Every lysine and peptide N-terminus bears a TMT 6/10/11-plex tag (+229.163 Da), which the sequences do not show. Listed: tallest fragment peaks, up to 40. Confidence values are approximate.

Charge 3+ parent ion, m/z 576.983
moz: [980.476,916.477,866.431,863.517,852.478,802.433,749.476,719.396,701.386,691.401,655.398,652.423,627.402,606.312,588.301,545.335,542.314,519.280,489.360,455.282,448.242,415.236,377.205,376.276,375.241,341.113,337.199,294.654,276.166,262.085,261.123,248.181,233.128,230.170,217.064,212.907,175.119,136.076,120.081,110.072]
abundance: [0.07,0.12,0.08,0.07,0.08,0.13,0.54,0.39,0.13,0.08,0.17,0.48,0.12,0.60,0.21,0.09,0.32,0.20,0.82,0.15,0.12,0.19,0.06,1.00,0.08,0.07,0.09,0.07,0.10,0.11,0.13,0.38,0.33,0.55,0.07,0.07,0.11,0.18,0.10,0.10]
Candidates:
  M(ox)AASIM(ox)NPYIK, confident, 99%
Modified residues: oxidation on M1 and oxidation on M6
Theoretical neutral mass: 1727.9356 Da
Bond coverage: 10 of 10
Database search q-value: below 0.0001
Precursor neutral mass: 1727.927 Da
Ion assignments:
  376.276 y1
  489.360 y2
  652.423 y3
  749.476 y4
  375.241 y4^2
  863.517 y5
  377.205 b1
  448.242 b2
  519.280 b3
  606.312 b4
  719.396 b5
  866.431 b6
  980.476 b7
  455.282 b3-CH4SO
  542.314 b4-CH4SO
  588.301 b4-H2O
  655.398 b5-CH4SO
  701.386 b5-H2O
  802.433 b6-CH4SO
  916.477 b7-CH4SO
  691.401 a5
  233.128 internal-IM(ox)-CO
  261.123 internal-IM(ox)
  262.085 internal-M(ox)N
  136.076 immonium Y
  230.170 whole tag

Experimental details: Organism(s): Equus caballus. Sample details: strain: Warmblood; material: gluteus medius muscle; mixed groups: myofibrillar myopathy and control horses in one TMT10 set; extract: RIPA buffer protein extract, tryptic peptides. Protein digestion was performed with trypsin. Instrument | Q Exactive HF.